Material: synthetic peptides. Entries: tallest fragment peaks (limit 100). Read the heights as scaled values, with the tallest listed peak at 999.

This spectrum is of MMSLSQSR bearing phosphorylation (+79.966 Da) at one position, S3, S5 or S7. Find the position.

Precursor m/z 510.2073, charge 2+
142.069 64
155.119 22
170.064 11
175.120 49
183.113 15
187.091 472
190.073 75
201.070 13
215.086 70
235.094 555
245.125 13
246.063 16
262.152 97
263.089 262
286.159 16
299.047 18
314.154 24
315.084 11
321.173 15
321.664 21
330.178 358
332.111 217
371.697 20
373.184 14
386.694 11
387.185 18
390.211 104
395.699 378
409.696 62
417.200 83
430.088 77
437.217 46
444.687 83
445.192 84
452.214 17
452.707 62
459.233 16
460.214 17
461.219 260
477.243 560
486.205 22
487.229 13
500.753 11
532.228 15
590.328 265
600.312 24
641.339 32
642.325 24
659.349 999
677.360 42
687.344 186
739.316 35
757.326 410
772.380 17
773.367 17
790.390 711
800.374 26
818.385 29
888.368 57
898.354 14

The answer is S3, corresponding to MMS[Phospho]LSQSR. Modification at S3 explains b3 at 430.088, y4 at 477.243 and y5 at 590.328; modification at S5 does not. Supporting ion data: y3 at 390.211, y4 at 477.243 and y5 at 590.328. Fit: S3, not S7.

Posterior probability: 99%
Peaks accounted for: 175.120 [y1], 235.094 [a2], 245.125 [y2-NH3], 262.152 [y2], 263.089 [b2], 299.047 [int(MS[Phospho])], 330.178 [y6-H3PO4++], 332.111 [b3-H3PO4], 373.184 [y3-NH3], 390.211 [y3], 395.699 [y7-H3PO4++], 430.088 [b3], 444.687 [y7++], 445.192 [b4-H3PO4], 459.233 [y4-H2O], 460.214 [y4-NH3], 461.219 [precursor-H3PO4++], 477.243 [y4], 532.228 [b5-H3PO4], 590.328 [y5], 659.349 [y6-H3PO4], 739.316 [y6-H2O], 757.326 [y6], 790.390 [y7-H3PO4], 888.368 [y7]